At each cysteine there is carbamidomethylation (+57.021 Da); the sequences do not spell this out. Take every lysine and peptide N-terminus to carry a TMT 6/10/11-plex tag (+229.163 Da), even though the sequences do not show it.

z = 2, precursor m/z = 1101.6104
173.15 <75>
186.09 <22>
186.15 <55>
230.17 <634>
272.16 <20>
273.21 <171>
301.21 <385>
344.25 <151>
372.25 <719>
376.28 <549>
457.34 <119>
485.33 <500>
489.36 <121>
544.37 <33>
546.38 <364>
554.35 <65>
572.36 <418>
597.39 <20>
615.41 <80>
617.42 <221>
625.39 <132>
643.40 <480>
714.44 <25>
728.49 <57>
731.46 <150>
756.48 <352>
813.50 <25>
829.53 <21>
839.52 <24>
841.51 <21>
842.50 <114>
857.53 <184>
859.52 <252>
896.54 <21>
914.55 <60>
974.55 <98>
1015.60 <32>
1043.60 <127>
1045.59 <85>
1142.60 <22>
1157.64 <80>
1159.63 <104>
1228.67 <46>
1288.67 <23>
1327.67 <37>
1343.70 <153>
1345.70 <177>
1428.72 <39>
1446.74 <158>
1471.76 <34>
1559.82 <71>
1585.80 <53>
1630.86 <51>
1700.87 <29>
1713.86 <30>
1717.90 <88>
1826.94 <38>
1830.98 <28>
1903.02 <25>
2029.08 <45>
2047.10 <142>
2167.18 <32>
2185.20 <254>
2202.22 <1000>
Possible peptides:
1. AAISALTGENADQNAGIK (very high, 99%)
PTMs: only the fixed ones | Chemical formula: C88[13C]8H162N24[15N]2O32 | Calculated monoisotopic mass: 2201.2058 Da | Intensity explained: 92% | Organism: Cupriavidus necator | Neutral mass: 2201.206 Da | Order not shown by the fragments: none
Peak identities: 186.09 is int(NA), 230.17 is tag ion, 272.16 is int(AIS), 273.21 is a1, 301.21 is b1, 344.25 is a2, 372.25 is b2, 376.28 is y1, 457.34 is a3, 485.33 is b3, 489.36 is y2, 544.37 is a4, 546.38 is y3, 554.35 is b4-H2O, 572.36 is b4, 615.41 is a5, 617.42 is y4, 625.39 is b5-H2O, 643.40 is b5, 714.44 is y5-NH3, 728.49 is a6, 731.46 is y5, 756.48 is b6, 829.53 is a7, 839.52 is b7-H2O, 842.50 is y6-NH3, 857.53 is b7, 859.52 is y6, 896.54 is b8-H2O, 914.55 is b8, 974.55 is y7, 1015.60 is a9, 1043.60 is b9, 1045.59 is y8, 1142.60 is y9-NH3, 1157.64 is b10, 1159.63 is y9, 1228.67 is b11, 1288.67 is y10, 1343.70 is b12, 1345.70 is y11, 1446.74 is y12, 1471.76 is b13, 1559.82 is y13, 1585.80 is b14, 1630.86 is y14, 1700.87 is y15-NH3, 1713.86 is b16, 1717.90 is y15, 1826.94 is b17, 1830.98 is y16, 2202.22 is precursor

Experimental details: In terms of species, the sample is from Cupriavidus necator H16. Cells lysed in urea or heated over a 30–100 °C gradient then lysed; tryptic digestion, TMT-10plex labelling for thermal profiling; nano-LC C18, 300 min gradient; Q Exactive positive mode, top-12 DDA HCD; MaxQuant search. Sample conditions: strain: H16; material: cells. Enzyme used for proteolysis: trypsin. Instrument: Q Exactive. Multiply charged fragments may be listed at their singly charged m/z, since the data were charge-deconvoluted.